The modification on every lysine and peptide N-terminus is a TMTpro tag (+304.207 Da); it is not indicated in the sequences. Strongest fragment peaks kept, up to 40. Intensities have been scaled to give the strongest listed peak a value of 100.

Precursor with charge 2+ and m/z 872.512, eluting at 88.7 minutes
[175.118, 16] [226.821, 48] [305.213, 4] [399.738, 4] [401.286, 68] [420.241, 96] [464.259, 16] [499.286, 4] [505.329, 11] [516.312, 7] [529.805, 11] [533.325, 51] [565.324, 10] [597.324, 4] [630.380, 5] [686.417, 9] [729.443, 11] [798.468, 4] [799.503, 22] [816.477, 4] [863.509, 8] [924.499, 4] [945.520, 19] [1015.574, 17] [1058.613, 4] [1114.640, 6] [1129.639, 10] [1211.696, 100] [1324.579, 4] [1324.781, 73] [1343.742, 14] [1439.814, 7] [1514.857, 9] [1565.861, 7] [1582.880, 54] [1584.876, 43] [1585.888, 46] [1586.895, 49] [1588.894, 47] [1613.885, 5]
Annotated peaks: 175.118 y1, 401.286 y3, 516.312 y4, 686.417 y6, 799.503 y7, 1015.574 y9, 1114.640 y10, 1211.696 y11, 1324.781 y12, 420.241 b1, 533.325 b2, 630.380 b3, 729.443 b4, 816.477 b5, 945.520 b6, 1129.639 b8, 1343.742 b10, 499.286 y4-17, 798.468 b5-18, 505.329 a2, 863.509 p-18^2, 597.324 internal PVSEIA, 305.213 whole tag
ID: DIPVSEIAVDLIR, 99%
Modified residues: only the fixed ones | Precursor neutral mass: 1743.009 Da | Residues the ladder does not order: none

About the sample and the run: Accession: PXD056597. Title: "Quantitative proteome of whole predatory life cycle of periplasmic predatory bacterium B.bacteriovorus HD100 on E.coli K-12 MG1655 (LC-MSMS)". Species sampled: Bdellovibrio bacteriovorus HD100. The sample: strain: HD100 and K-12 MG1655; material: cell pellet; genotype: wild type; medium: Ca/HEPES buffer. Protease: trypsin. The instrument was Orbitrap Fusion Lumos.